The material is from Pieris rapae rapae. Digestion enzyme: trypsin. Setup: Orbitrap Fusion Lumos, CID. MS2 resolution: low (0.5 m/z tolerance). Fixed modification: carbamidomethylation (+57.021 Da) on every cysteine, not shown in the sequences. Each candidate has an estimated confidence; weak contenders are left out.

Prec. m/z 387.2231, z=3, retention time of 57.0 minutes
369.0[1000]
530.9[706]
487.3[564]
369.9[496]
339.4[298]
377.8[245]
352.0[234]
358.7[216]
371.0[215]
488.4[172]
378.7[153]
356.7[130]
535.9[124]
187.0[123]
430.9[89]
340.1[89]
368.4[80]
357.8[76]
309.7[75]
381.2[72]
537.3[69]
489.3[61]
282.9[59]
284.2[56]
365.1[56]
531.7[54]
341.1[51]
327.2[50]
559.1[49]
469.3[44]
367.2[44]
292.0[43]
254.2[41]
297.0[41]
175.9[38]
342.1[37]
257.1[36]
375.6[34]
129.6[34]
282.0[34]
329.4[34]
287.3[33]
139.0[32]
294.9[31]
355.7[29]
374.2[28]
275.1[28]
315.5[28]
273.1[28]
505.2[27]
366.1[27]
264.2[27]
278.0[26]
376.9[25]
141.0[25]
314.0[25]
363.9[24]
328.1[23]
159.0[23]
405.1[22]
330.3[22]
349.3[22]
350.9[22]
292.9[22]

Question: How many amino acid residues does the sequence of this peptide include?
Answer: Number of residues: 10.

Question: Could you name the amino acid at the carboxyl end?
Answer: K, that is, lysine.

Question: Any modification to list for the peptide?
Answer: Modifications to report: none.

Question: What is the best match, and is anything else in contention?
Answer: VSLLELDDKK (confidence 0.99)

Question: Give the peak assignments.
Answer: {"187.0": "b2", "275.1": "y2", "430.9": "y7^2", "487.3": "y8^2", "530.9": "y9^2"}

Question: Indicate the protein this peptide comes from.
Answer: Sulfatase-modifying factor enzyme-like domain-containing protein (PIBRA_LOCUS21, A0A9P0WTC0, Pieris brassicae), residues 97 to 106 (shared; other genes: 1).

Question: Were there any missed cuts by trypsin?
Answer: 1 missed: after K9.

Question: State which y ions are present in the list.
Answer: y2, y7, y8 and y9.